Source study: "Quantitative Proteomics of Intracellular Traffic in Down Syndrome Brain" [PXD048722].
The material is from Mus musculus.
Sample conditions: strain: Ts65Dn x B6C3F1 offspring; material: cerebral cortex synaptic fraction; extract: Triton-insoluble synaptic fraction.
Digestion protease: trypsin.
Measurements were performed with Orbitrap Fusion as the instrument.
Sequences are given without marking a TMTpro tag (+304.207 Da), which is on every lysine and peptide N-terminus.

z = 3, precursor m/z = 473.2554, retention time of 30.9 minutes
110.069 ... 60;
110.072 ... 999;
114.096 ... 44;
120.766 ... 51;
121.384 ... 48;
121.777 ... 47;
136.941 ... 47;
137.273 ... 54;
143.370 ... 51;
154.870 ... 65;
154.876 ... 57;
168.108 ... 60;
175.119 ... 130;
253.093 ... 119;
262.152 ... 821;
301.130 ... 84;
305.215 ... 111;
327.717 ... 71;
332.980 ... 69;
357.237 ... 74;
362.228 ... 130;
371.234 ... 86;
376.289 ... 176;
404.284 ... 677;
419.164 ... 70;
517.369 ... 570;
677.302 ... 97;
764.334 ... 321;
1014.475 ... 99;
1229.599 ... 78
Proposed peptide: VLHSYHDSR (99%)
Modified residues: only the fixed ones
Elemental formula: C56[13C]7H97N17[15N]2O18
Calculated mass: 1416.7435 Da
Matched intensity: 84%
Bond coverage: 6 of 8
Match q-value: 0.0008
Source protein: Septin-6 (Septin6, Q9R1T4)
Protein's organism: Mus musculus
Neutral mass: 1416.744 Da
Residues whose order the peaks leave open: Y5-D7
Peak identities: imm H at 110.072 | y1 at 175.119 | internal HD at 253.093 | y2 at 262.152 | internal YH at 301.130 | tag ion at 305.215 | b3++ at 327.717 | b4-H2O++ at 362.228 | b4++ at 371.234 | a1 at 376.289 | b1 at 404.284 | b2 at 517.369 | y5 at 677.302 | y6 at 764.334 | y8 at 1014.475